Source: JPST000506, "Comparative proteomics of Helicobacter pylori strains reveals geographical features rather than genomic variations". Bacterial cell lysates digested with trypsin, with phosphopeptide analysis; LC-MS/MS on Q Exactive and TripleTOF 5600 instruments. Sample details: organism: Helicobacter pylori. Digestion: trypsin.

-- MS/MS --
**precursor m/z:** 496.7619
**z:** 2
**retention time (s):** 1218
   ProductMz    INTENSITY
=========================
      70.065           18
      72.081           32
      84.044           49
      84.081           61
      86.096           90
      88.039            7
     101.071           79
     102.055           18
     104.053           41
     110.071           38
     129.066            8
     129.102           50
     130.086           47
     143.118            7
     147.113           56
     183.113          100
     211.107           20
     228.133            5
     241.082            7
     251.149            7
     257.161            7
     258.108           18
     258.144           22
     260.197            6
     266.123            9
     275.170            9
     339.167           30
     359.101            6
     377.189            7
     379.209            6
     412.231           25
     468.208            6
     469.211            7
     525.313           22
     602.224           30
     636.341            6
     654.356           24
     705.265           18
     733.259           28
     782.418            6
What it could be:
- (-17.03)-QVQELHQK | 0.99
PTMs: cyclisation to pyroglutamate on the N-terminus
Mass error: +0.6 ppm
Cleavages seen: 6 of 7
Measured neutral mass: 991.509 Da
Order not shown by the fragments: Q1-V2
Assigned peaks:
72.081: immonium V
84.044: a1
84.081: immonium K-NH3
86.096: immonium L/I
101.071: immonium Q
102.055: immonium E
110.071: immonium H
129.102: y1-H2O
130.086: y1-NH3
147.113: y1
183.113: a2
211.107: b2
228.133: int. VQ
251.149: int. LH
257.161: y2-H2O
258.108: int. QE
258.144: y2-NH3
266.123: int. HQ
275.170: y2
339.167: b3
379.209: int. LHQ
412.231: y3
468.208: b4
525.313: y4
636.341: y5-H2O
654.356: y5
782.418: y6